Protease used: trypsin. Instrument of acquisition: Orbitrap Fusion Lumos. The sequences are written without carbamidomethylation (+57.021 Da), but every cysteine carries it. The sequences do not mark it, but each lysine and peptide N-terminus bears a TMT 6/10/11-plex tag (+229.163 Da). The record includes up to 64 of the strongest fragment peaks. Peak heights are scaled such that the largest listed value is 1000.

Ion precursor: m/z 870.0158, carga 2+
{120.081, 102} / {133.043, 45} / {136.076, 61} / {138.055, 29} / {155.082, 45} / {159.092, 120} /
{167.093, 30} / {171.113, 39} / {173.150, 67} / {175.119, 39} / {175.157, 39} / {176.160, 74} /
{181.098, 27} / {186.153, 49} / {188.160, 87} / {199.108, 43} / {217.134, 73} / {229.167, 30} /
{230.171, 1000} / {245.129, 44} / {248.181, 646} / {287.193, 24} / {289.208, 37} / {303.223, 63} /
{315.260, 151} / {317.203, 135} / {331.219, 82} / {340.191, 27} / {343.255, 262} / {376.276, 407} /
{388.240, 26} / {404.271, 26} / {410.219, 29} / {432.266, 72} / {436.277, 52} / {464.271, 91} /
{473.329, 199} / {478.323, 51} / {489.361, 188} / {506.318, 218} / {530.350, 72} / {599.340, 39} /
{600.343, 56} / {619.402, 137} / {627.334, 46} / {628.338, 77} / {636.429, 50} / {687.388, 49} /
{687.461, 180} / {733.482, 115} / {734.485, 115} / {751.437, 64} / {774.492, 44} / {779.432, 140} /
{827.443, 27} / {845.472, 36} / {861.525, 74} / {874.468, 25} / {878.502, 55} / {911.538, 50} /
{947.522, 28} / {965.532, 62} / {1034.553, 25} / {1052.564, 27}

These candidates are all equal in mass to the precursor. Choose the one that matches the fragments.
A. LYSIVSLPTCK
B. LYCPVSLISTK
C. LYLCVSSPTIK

C: LYLCVSSPTIK. Matched b and y ions stand at 3 for A, 3 for B and 12 for C.

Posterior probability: 99%
Labelled peaks:
* 230.171 = whole tag
* 376.276 = y1
* 343.255 = b1
* 506.318 = b2
* 489.361 = y2
* 687.461 = y4
* 315.260 = a1
* 779.432 = b4
* 619.402 = b3
* 861.525 = y6
* 751.437 = a4
* 965.532 = b6
* 136.076 = immonium Y
* 878.502 = b5
* 478.323 = a2
* 133.043 = immonium C(cam)
* 774.492 = y5
* 947.522 = b6-H2O
* 1052.564 = b7
* 1034.553 = b7-H2O